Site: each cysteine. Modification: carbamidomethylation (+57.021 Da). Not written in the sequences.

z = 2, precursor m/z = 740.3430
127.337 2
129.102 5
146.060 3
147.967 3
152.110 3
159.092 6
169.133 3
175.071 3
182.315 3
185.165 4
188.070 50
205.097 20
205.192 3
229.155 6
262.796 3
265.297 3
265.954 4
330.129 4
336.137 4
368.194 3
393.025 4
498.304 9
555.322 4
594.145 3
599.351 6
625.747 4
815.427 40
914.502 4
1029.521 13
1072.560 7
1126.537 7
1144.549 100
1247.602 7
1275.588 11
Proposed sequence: RDLLTTDVDDMW - confident
Mods: none
Molecular formula: C63H98N16O23S
Calculated mass: 1478.6711 Da
Precursor error: +0.2 ppm
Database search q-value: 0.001
Species: Caenorhabditis elegans
Stretches of unproven order: R1-L4, T6-D7
Annotation:
* 205.097 = y1
* 336.137 = y2
* 498.304 = b4
* 599.351 = b5
* 815.427 = b7
* 914.502 = b8
* 1029.521 = b9
* 1144.549 = b10
* 1275.588 = b11
* 368.194 = b3-NH3
* 1126.537 = b10-H2O
* 1247.602 = a11
* 330.129 = int. DVD
* 159.092 = imm(W)

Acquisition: The specimen is from Caenorhabditis elegans. Proteolysis: chymotrypsin.